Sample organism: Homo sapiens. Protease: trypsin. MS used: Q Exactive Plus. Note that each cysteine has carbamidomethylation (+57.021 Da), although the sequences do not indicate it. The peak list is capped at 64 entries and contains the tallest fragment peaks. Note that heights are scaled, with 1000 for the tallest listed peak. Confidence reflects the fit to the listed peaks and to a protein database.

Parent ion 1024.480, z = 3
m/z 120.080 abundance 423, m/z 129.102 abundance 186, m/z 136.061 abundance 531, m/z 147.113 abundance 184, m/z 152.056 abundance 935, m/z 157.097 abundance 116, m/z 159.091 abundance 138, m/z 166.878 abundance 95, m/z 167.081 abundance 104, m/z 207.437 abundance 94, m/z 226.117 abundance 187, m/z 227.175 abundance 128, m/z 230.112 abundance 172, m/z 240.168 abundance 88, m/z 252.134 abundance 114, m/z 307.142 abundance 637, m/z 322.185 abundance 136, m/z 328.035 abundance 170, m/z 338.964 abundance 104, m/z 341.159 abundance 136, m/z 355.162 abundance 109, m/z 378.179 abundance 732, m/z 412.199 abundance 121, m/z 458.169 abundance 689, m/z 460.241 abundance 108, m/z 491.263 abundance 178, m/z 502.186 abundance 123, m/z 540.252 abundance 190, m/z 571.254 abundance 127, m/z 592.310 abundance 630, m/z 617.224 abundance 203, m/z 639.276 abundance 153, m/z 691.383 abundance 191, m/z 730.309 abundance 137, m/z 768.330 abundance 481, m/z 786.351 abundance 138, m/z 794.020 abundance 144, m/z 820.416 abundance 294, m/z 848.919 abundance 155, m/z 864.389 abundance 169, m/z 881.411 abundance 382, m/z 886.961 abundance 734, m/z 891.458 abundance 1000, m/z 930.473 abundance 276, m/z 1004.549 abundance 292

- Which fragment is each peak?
  y1 147.113, y2 307.142, y3 378.179, y4 491.263, y5 592.310, y6 691.383, y7 820.416, y8 891.458, y9 1004.549, y16^2 886.961, y17^2 930.473, b2 328.035, y1-18 129.102, b4-98 458.169, b5-98 571.254, b7-98 786.351, internal QT 230.112, internal PGW 341.159, internal PGWA 412.199, internal PGWAQ 540.252, Imm-W 159.091

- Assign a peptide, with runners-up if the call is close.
  S[+79.9663]CLDLNTISQSPGWAQTQLAEVTIACK [98%]

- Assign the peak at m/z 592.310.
  m/z 592.310 is labelled y5, which refers to the last 5 residues (TIACK), charge 1+.